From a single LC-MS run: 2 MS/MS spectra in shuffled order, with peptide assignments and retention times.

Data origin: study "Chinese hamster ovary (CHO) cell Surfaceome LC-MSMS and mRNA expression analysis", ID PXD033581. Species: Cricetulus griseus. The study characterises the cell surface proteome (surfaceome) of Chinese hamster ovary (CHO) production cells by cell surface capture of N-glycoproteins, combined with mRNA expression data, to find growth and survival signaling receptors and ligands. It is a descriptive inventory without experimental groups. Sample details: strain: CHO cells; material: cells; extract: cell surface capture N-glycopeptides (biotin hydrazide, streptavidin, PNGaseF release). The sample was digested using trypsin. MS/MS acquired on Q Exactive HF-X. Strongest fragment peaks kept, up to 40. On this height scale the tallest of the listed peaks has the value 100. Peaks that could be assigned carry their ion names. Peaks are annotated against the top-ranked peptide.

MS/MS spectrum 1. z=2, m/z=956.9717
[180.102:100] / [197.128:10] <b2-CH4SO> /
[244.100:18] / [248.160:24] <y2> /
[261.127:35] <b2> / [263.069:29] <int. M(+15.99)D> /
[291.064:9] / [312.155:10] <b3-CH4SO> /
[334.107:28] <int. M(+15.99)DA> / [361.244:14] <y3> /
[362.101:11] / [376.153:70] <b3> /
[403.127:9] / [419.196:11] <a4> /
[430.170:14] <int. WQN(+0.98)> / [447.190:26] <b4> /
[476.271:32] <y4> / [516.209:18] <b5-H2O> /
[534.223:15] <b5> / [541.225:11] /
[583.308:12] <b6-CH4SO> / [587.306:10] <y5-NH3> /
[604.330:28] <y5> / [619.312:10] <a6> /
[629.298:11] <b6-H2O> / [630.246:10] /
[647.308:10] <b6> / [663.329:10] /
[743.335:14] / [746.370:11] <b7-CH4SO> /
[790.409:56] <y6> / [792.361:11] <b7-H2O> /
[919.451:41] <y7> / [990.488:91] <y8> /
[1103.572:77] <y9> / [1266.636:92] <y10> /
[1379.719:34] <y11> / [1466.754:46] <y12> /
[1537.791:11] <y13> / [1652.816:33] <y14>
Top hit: LM(+15.99)DASLYLAEWQN(+0.98)ITK
Conf.: high, 99%
Recorded at 76.1 min

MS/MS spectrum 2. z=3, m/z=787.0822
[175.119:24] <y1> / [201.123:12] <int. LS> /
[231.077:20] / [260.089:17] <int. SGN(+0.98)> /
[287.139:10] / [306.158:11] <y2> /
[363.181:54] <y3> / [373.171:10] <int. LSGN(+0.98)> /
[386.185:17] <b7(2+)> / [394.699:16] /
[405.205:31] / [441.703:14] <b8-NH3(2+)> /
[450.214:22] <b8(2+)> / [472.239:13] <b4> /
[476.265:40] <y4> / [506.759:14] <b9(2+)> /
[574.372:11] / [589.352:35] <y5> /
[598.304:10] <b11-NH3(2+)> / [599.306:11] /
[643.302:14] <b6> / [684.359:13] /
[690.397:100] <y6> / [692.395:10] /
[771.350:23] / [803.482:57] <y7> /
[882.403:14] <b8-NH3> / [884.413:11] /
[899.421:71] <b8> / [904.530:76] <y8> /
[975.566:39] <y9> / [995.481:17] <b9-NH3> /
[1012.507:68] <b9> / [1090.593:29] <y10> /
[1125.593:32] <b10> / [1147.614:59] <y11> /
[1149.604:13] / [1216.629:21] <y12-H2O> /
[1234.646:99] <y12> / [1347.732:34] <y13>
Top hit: KLDN(+0.98)GNQQLLSGN(+0.98)ATLTLIGMR
Conf.: fairly high, 90%
Recorded at 74.8 min